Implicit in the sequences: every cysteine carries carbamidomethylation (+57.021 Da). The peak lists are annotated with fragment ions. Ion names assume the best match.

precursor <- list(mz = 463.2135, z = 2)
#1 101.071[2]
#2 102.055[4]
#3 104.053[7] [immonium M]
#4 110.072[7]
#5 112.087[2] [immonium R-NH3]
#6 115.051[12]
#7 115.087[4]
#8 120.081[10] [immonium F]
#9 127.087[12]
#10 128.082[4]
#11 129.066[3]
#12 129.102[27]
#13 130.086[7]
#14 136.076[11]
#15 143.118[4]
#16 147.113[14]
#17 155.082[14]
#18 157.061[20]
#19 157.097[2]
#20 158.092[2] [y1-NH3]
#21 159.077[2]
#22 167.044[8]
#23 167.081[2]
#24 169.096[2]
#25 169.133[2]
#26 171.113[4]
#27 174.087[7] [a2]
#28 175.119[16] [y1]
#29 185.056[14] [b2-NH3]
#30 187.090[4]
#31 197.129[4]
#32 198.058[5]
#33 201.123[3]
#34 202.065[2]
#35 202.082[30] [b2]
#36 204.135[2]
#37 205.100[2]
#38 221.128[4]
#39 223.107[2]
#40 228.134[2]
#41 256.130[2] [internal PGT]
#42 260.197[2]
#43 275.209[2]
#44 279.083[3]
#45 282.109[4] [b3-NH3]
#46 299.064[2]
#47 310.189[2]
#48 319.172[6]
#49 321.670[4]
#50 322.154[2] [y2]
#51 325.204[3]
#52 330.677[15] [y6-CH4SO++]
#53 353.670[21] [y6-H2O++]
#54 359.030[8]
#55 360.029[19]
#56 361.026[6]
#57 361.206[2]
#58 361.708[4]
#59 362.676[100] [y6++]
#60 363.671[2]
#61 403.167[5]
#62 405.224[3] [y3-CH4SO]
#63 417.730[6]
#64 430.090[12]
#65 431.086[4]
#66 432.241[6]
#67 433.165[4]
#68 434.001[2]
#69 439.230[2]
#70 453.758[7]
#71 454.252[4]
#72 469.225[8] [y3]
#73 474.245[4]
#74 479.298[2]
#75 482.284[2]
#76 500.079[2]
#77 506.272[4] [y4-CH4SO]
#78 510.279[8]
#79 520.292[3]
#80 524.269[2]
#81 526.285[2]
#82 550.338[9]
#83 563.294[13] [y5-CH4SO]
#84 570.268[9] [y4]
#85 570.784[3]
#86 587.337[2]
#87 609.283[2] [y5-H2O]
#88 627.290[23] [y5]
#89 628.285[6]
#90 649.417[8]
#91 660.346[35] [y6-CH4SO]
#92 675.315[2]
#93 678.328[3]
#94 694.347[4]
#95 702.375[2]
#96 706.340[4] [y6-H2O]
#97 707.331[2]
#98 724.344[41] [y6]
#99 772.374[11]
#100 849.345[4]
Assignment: SNPGTFM[Oxidation]R
Match confidence: 99%
Other candidates: n/a
Modified residues: oxidation on M7
Chemical formula: C38H60N12O13S
Theoretical neutral mass: 924.4124 Da
Precursor error: +0.1 ppm
Matched intensity: 49%
Bonds covered: 6 of 7
Protein match: A-kinase anchor protein 8 (AKAP8, O43823)
Measured neutral mass: 924.412 Da
Order not fixed by the main ion series: S1-N2

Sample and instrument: The sample under study is from Homo sapiens. Experimental condition: strain: HEK293T; medium: DMEM with 10% fetal calf serum and 2 mM glutamine; method: Q Exactive, HCD, label-free. Peptides were generated by digestion with trypsin. Tandem mass spectra were obtained by HCD.